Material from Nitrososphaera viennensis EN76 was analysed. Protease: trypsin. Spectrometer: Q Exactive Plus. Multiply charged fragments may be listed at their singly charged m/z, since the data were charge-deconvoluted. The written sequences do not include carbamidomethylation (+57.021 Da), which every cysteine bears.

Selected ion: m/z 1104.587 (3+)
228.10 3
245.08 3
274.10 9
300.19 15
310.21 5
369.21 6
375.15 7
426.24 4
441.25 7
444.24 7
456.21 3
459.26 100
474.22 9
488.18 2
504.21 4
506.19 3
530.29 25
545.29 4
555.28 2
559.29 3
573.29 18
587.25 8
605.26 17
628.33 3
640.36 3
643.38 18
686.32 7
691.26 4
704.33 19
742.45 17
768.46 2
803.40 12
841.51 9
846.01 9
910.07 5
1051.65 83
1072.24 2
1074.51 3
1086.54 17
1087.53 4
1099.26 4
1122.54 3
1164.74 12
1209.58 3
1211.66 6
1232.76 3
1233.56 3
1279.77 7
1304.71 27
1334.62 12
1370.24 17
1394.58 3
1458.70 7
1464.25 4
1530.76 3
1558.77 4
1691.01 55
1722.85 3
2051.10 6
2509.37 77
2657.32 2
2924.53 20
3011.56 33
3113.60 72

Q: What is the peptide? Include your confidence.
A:
1. VVTSGEMVSEDEMVKPVSKDIPIVVLAPSQK: 99%

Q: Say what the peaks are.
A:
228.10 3 unassigned
245.08 3 internal ED
274.10 9 internal SGE
300.19 15 b3
310.21 5 internal PIV
369.21 6 b4-18
375.15 7 internal TSGE
426.24 4 b5-18
441.25 7 y4-18
444.24 7 b5
456.21 3 unassigned
459.26 100 y4
474.22 9 unassigned
488.18 2 unassigned
504.21 4 unassigned
506.19 3 unassigned
530.29 25 y5
545.29 4 a6
555.28 2 b6-18
559.29 3 unassigned
573.29 18 b6
587.25 8 unassigned
605.26 17 unassigned
628.33 3 unassigned
640.36 3 unassigned
643.38 18 y6
686.32 7 b7-18
691.26 4 unassigned
704.33 19 b7
742.45 17 y7
768.46 2 unassigned
803.40 12 b8
841.51 9 y8
846.01 9 y16^2
910.07 5 y17^2
1051.65 83 y10
1072.24 2 unassigned
1074.51 3 b20^2
1086.54 17 unassigned
1087.53 4 unassigned
1099.26 4 unassigned
1122.54 3 b21-17^2
1164.74 12 y11
1209.58 3 unassigned
1211.66 6 y22^2
1232.76 3 unassigned
1233.56 3 unassigned
1279.77 7 y12
1304.71 27 y24^2
1334.62 12 unassigned
1370.24 17 y25^2
1394.58 3 b13
1458.70 7 unassigned
1464.25 4 unassigned
1530.76 3 unassigned
1558.77 4 unassigned
1691.01 55 y16
1722.85 3 unassigned
2051.10 6 unassigned
2509.37 77 y23
2657.32 2 unassigned
2924.53 20 unassigned
3011.56 33 unassigned
3113.60 72 y29

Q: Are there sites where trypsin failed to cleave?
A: The count is 1, after K19.

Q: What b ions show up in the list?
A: b3, b5, b6, b7, b8, b13 and b20.

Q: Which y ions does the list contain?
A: y4, y5, y6, y7, y8, y10, y11, y12, y16, y17, y22, y23, y24, y25 and y29.